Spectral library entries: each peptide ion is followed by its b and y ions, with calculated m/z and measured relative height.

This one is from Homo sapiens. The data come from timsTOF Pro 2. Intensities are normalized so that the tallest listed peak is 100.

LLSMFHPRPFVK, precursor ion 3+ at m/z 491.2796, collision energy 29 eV
227.175: 55.0 (b2)
440.761: 100.0 (y7++)
490.302: 36.7 (y4)
514.295: 46.8 (y8++)
579.816: 19.3 (y9++)
623.332: 31.2 (y10++)
646.404: 25.7 (y5)
729.375: 10.1 (b6)
743.456: 23.9 (y6)
880.515: 20.2 (y7)
1027.584: 43.1 (y8)
1245.656: 18.3 (y10)

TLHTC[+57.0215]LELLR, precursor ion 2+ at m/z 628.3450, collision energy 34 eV
352.198: 50.8 (b3)
401.287: 33.3 (y3)
803.444: 55.6 (y6)
904.492: 34.9 (y7)
1041.551: 100.0 (y8)

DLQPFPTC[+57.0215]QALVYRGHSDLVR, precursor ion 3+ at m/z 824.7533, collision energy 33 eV
229.118: 12.4 (b2)
357.177: 58.4 (b3)
387.271: 11.2 (y3)
589.330: 12.4 (y5)
601.298: 13.5 (b5)
601.325: 31.5 (y10++)
657.867: 54.0 (y11++)
837.431: 12.4 (y14++)
936.481: 93.3 (y16++)
959.429: 40.5 (b8)
1010.015: 30.3 (y17++)
1043.494: 12.4 (b18++)
1058.542: 100.0 (y18++)
1122.571: 68.6 (y19++)

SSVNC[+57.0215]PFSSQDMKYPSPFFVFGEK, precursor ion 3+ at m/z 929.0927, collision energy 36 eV
388.183: 18.0 (b4)
480.245: 36.1 (y4)
548.213: 48.4 (b5)
577.798: 100.0 (y10++)
645.266: 32.8 (b6)
659.329: 50.0 (y11++)
723.377: 30.3 (y12++)
726.382: 37.7 (y6)
734.813: 16.4 (b13++)
816.345: 8.2 (b14++)
864.871: 9.0 (b15++)
873.451: 32.8 (y7)
910.440: 48.4 (y15++)
953.956: 16.4 (y16++)
970.503: 10.7 (y8)
997.472: 21.3 (y17++)
1057.535: 8.2 (y9)
1071.006: 21.3 (y18++)
1094.457: 23.8 (b10)
1119.532: 73.8 (y19++)
1154.588: 32.8 (y10)
1199.548: 22.1 (y20++)
1256.569: 37.7 (y21++)
1306.103: 9.0 (y22++)
1317.651: 19.7 (y11)
1340.525: 27.1 (b12)
1468.620: 36.1 (b13)
1576.787: 21.3 (y13)

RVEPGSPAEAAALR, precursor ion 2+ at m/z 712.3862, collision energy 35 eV
385.219: 78.6 (b3)
501.314: 14.3 (y5)
539.294: 100.0 (b5)
626.326: 18.6 (b6)
923.458: 60.0 (b9)
942.500: 35.7 (y10)
994.495: 82.9 (b10)
1039.553: 70.0 (y11)
1065.532: 14.3 (b11)
1168.596: 14.3 (y12)
1267.664: 37.1 (y13)

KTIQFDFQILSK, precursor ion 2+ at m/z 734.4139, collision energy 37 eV
234.145: 42.8 (y2)
343.234: 63.6 (b3)
347.229: 83.1 (y3)
460.313: 100.0 (y4)
471.293: 16.9 (b4)
618.361: 33.8 (b5)
733.388: 26.0 (b6)
735.440: 84.4 (y6)
850.467: 61.0 (y7)
880.456: 13.0 (b7)
997.535: 53.2 (y8)
1008.515: 31.2 (b8)
1121.599: 72.7 (b9)
1125.594: 13.0 (y9)
1234.683: 14.3 (b10)
1238.678: 35.1 (y10)
1339.726: 42.8 (y11)